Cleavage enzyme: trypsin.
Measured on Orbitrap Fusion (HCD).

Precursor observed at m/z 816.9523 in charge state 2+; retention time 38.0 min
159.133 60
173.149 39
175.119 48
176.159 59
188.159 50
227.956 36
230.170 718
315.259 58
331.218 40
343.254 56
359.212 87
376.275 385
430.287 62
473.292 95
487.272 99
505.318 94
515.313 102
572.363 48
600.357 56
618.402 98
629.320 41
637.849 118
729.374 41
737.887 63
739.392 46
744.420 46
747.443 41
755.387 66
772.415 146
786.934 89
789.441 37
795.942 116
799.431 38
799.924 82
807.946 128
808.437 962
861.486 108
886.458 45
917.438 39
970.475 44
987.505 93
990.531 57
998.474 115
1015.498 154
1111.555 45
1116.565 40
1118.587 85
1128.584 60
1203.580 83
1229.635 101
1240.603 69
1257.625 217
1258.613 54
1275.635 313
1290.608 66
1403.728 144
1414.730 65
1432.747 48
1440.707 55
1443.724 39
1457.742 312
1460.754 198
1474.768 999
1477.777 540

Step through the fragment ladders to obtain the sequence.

Precursor at m/z 816.9523 and 2+, hence neutral mass 1631.890 Da.

y ions, from the C-terminus, starting at water plus a proton (19.018):
y1 376.275: +357.257 = K(+229.16)
y2 505.318: +129.043 = E
y3 618.402: +113.084 = L/I
y4 747.443: +129.041 = E
y5 861.486: +114.043 = N
y6 990.531: +129.045 = E
y7 1118.587: +128.056 = Q
Gap between the last y ion and the whole peptide (MH+): 514.31 = maybe E + R, or V + W, after taking off the terminal +229.16; order not shown

b series, read from the N-terminus, starting from a proton (1.007):
b1 359.212: +358.205 = E with the terminal +229.16
b2 515.313: +156.101 = R
b4 772.415: +257.102 = maybe A + W, or C(+57.02) + P, or E + Q; order not shown
b5 886.458: +114.043 = N
b6 1015.498: +129.040 = E
b7 1128.584: +113.086 = L/I
b8 1257.625: +129.041 = E
Difference between MH+ less water and the last b ion: 357.26 = K(+229.16)

matched_peptide = (+229.16)-ERQENELEK(+229.16); calculated_mass = 1631.888 Da. The steps do not tell L from I, so the letters chosen there are not shown by the ladders.

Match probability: 0.99
Peak annotations: 808.437 precursor-NH3++; 230.170 intact tag; 376.275 y1; 1257.625 b8; 1015.498 b6; 772.415 b4; 807.946 precursor-H2O++; 637.849 y8++; 998.474 b6-NH3; 861.486 y5; 515.313 b2; 1229.635 a8; 618.402 y3; 505.318 y2; 987.505 a6; 359.212 b1; 1118.587 y7; 1240.603 b8-NH3; 755.387 b4-NH3; 1128.584 b7; 990.531 y6; 744.420 a4; 886.458 b5; 1111.555 b7-NH3; 629.320 b8++; 747.443 y4; 331.218 a1